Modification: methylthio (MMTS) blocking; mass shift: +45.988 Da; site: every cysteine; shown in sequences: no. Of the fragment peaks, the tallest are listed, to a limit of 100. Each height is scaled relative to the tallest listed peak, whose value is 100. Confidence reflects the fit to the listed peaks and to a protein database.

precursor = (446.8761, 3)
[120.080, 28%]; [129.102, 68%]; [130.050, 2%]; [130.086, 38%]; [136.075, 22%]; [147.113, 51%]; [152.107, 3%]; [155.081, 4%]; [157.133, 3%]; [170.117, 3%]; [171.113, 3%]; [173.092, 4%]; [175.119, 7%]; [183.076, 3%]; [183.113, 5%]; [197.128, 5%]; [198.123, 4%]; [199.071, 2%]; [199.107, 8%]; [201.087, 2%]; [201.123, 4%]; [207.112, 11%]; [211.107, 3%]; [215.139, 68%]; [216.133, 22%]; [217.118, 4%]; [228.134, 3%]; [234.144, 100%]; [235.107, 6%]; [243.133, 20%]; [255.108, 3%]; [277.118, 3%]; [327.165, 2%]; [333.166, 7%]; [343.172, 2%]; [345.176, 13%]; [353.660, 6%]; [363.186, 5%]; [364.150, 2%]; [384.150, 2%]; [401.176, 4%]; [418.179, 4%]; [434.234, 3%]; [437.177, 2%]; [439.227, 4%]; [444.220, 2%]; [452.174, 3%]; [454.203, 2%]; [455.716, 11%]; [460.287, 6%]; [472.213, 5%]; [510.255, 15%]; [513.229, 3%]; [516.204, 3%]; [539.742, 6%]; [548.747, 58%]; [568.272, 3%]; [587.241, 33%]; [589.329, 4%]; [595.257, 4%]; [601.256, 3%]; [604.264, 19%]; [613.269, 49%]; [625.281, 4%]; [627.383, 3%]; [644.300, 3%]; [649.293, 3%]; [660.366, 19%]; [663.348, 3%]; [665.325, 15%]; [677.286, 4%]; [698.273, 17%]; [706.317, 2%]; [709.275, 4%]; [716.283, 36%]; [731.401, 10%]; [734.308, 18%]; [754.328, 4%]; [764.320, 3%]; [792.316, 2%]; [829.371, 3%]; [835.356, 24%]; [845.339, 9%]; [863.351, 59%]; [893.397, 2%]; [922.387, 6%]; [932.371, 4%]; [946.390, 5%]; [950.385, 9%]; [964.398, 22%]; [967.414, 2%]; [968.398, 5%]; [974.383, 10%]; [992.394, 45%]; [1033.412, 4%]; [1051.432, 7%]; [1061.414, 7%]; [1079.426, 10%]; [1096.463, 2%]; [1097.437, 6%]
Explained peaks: 120.080 imm. F | 129.102 y(1)-H2O | 130.086 y(1)-NH3 | 147.113 y(1) | 173.092 y(3)-H2O++ | 183.076 int(EA-H2O) | 201.087 int(EA) | 215.139 a(2) | 216.133 y(2)-H2O | 217.118 y(2)-NH3 | 234.144 y(2) | 243.133 b(2) | 277.118 int(FE) | 343.172 int(ADR) | 345.176 y(3)-H2O | 363.186 y(3) | 364.150 int(FES) | 401.176 int(DRE) | 455.716 y(7)++ | 472.213 int(EADR) | 510.255 y(4) | 513.229 y(8)++ | 516.204 int(DRED) | 539.742 y(9)-H2O++ | 548.747 y(9)++ | 568.272 b(5)-NH3 | 604.264 y(10)-H2O++ | 613.269 y(10)++ | 625.281 y(5) | 754.328 y(6) | 829.371 b(7) | 893.397 y(7)-NH3
Likeliest peptide: LEADREDFESK
Confidence: 0.99
Molecular formula: C56H87N15O23; Monoisotopic mass: 1337.6099 Da; Explained intensity: 52%; Cleavages seen: 10 of 10; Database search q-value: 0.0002; Species: Marchantia polymorpha; Order not shown by the fragments: none

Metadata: The sample originates from Marchantia polymorpha. Enzyme: trypsin. Measured on Orbitrap Exploris 480 (HCD).